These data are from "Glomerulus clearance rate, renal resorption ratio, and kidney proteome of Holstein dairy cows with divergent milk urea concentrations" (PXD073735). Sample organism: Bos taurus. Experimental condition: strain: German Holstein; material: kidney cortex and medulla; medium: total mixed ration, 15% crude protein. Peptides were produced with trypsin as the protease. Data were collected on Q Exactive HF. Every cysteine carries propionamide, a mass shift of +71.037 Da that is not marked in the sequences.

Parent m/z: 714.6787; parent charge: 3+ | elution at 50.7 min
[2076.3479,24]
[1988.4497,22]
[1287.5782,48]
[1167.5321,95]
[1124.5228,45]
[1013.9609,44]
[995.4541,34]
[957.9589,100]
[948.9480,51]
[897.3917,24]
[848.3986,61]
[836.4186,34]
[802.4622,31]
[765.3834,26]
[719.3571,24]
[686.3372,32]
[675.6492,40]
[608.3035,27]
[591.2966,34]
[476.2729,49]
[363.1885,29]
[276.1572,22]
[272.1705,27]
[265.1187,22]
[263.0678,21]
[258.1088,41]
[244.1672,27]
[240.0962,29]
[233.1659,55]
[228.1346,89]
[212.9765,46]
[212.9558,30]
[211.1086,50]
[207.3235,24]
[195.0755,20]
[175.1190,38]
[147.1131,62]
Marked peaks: {"y1 +K": 147.11, "y2 +E": 276.16, "y3 +S": 363.19, "y4 +L": 476.27, "y5 +D": 591.30, "y6 +Q": 719.36, "y7 +E": 848.40, "y8 +F": 995.45, "y9 +E": 1124.52, "y10 +Y": 1287.58, "y15^2": 957.96, "b2 +VQ": 228.13, "y15-H2O^2": 948.95, "b2-NH3": 211.11, "QE-H2O internal": 240.10, "QE internal": 258.11}
Sequences that fit:
#1 VQEQELKYEFEQDLSEK | confident, 99%
Mods: none; Chemical formula: C94H144N22O35; Calculated mass: 2141.0164 Da; Bonds covered: 11 of 16; Protein: MICOS complex subunit MIC60 (IMMT, F1MXX0); Precursor neutral mass: 2141.014 Da; Order not shown by the fragments: V1-Q2, E3-K7